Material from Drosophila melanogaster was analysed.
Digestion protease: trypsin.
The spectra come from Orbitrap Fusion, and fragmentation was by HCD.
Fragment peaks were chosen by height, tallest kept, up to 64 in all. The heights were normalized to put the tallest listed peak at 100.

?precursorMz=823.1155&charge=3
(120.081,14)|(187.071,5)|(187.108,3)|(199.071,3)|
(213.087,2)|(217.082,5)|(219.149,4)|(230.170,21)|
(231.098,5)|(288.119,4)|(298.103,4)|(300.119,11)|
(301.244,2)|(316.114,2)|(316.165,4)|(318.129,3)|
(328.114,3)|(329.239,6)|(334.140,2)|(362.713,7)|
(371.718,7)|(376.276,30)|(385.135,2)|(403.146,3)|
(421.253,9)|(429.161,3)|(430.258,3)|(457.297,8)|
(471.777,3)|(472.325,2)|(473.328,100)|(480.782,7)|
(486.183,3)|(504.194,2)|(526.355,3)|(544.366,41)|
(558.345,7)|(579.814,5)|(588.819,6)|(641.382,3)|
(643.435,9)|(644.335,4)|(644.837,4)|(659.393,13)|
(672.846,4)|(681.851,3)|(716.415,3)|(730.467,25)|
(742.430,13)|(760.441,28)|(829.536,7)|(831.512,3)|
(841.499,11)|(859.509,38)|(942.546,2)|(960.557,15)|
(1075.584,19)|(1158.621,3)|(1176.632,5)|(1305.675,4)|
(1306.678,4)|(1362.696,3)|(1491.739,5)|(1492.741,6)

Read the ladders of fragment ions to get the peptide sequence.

Given a precursor m/z of 823.1155 and a charge of 3+, the neutral mass equals 2466.325 Da.

The y ions, taken from the C-terminus, build up from water plus a proton (19.018):
y1 376.276: +357.258 = K(+229.16)
y2 473.328: +97.052 = P
y3 544.366: +71.038 = A
y4 643.435: +99.069 = V
y5 730.467: +87.032 = S
y6 829.536: +99.069 = V
Last y -> MH+ (whole peptide): 1637.80 = an open gap

Series: b; read from: N-terminus; start: a proton (1.007):
b1 329.239: +328.232 = V with the terminal +229.16
b2 457.297: +128.058 = Q
b3 558.345: +101.048 = T
b4 659.393: +101.048 = T
b5 760.441: +101.048 = T
b6 859.509: +99.068 = V
b7 960.557: +101.048 = T
b8 1075.584: +115.027 = D
b9 1176.632: +101.048 = T
b10 1305.675: +129.043 = E
b11 1362.696: +57.021 = G
b12 1491.739: +129.043 = E

The complement of y 829.536 lies 147.06 from b 1491.739: F

For the matched peptide, (tmt)-VQTTTVTDTEGEFVSVAPK(tmt), the calculated mass is 2466.326 Da.

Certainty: high
Identified fragments:
376.276,y1
473.328,y2
544.366,y3
643.435,y4
730.467,y5
829.536,y6
329.239,b1
457.297,b2
558.345,b3
659.393,b4
760.441,b5
859.509,b6
960.557,b7
1075.584,b8
1176.632,b9
1305.675,b10
1362.696,b11
1491.739,b12
526.355,y3-H2O
641.382,b4-H2O
742.430,b5-H2O
841.499,b6-H2O
942.546,b7-H2O
1158.621,b9-H2O
301.244,a1
831.512,a6
187.071,internal EG
187.108,internal VS
199.071,internal TD-H2O
213.087,internal TE-H2O
217.082,internal TD
231.098,internal TE
288.119,internal TEG
298.103,internal EGE-H2O
300.119,internal TDT-H2O
316.114,internal EGE
318.129,internal TDT
334.140,internal GEF
403.146,internal DTEG
120.081,imm(F)
230.170,tag ion
1306.678,b10 iso1
1492.741,b12 iso1